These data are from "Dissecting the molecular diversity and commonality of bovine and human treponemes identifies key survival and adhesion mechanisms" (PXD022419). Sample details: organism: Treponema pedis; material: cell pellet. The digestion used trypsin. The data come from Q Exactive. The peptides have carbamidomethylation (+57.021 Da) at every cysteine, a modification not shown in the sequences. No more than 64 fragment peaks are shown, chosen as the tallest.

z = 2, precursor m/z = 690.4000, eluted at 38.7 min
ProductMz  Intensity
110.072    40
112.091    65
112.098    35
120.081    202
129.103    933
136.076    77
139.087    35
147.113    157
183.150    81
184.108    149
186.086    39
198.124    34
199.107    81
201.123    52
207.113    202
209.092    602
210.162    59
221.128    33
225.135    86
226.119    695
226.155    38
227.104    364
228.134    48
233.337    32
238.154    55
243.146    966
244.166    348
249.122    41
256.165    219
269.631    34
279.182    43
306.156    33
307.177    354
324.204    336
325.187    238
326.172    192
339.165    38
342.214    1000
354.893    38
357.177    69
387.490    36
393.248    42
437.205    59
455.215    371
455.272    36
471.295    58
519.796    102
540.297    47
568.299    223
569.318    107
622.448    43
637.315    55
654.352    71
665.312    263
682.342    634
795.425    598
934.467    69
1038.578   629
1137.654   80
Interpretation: NKVPEVELNIPK
P(correct): 0.99
Alternatives: n/a
Modified residues: none
Molecular formula: C62H106N16O19
Error: +2.5 ppm
Cleavages seen: 5 of 11
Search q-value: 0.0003
Protein: Probable cytosol aminopeptidase (pepA, S5ZYP5)
Location: 83-94
Labelled peaks: y1 147.113; y2 244.166; y4 471.295; y9 1038.578; y9^2 519.796; y10 1137.654; b2 243.146; b3 342.214; y1-H2O 129.103; y2-H2O 226.155; b2-H2O 225.135; b2-NH3 226.119; b3-H2O 324.204; b3-NH3 325.187; int. PE-CO 199.107; int. PE-H2O 209.092; int. PE 227.104; int. LN 228.134; int. VPE 326.172; int. ELN-H2O 339.165; int. ELN 357.177; int. PEVE 455.215; int. PEVEL 568.299; int. PEVELN 682.342